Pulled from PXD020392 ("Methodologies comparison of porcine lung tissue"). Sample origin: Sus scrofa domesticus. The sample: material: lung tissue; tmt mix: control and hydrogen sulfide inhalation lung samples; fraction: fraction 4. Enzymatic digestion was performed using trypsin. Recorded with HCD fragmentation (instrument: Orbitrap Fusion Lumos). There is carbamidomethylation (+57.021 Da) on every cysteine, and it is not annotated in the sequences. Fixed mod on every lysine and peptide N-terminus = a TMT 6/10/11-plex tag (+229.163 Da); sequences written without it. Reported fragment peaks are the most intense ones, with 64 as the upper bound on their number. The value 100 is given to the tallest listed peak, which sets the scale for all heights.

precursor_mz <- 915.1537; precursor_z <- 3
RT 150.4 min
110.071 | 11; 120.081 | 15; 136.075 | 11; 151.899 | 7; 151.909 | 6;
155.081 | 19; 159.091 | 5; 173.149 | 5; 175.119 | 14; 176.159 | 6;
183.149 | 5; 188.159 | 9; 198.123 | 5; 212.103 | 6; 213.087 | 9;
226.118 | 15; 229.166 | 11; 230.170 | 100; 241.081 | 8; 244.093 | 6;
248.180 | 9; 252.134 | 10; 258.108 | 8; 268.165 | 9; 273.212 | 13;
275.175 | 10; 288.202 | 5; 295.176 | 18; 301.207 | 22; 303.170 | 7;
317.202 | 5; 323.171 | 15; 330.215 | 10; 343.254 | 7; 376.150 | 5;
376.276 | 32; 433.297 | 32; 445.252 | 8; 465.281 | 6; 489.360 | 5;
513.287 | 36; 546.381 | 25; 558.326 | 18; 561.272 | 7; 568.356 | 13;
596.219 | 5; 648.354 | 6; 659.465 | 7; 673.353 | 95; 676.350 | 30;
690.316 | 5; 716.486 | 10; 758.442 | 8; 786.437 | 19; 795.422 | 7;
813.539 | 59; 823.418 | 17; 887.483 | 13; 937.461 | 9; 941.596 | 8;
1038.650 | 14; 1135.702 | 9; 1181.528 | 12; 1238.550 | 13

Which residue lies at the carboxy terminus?
Lysine, K.

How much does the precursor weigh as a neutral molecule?
2742.439 Da [(m/z − 1.00728) × 3].

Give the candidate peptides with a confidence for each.
APDYFNEDGLQEPPGAPGLLGK
Probability: 0.99

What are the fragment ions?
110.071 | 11 none; 120.081 | 15 immonium F; 136.075 | 11 immonium Y; 151.899 | 7 none; 151.909 | 6 none;
155.081 | 19 int PG; 159.091 | 5 none; 173.149 | 5 none; 175.119 | 14 none; 176.159 | 6 none;
183.149 | 5 none; 188.159 | 9 none; 198.123 | 5 none; 212.103 | 6 none; 213.087 | 9 int PD;
226.118 | 15 int PGA; 229.166 | 11 none; 230.170 | 100 tag ion; 241.081 | 8 none; 244.093 | 6 int NE;
248.180 | 9 none; 252.134 | 10 int PPG; 258.108 | 8 int QE; 268.165 | 9 int PGL; 273.212 | 13 a1;
275.175 | 10 none; 288.202 | 5 none; 295.176 | 18 none; 301.207 | 22 b1; 303.170 | 7 none;
317.202 | 5 none; 323.171 | 15 int PPGA; 330.215 | 10 none; 343.254 | 7 none; 376.150 | 5 int PDY;
376.276 | 32 y1; 433.297 | 32 y2; 445.252 | 8 none; 465.281 | 6 none; 489.360 | 5 none;
513.287 | 36 b3; 546.381 | 25 y3; 558.326 | 18 none; 561.272 | 7 none; 568.356 | 13 y10²⁺;
596.219 | 5 none; 648.354 | 6 a4; 659.465 | 7 y4; 673.353 | 95 none; 676.350 | 30 b4;
690.316 | 5 none; 716.486 | 10 y5; 758.442 | 8 none; 786.437 | 19 none; 795.422 | 7 a5;
813.539 | 59 y6; 823.418 | 17 b5; 887.483 | 13 none; 937.461 | 9 b6; 941.596 | 8 y8;
1038.650 | 14 y9; 1135.702 | 9 y10; 1181.528 | 12 b8; 1238.550 | 13 b9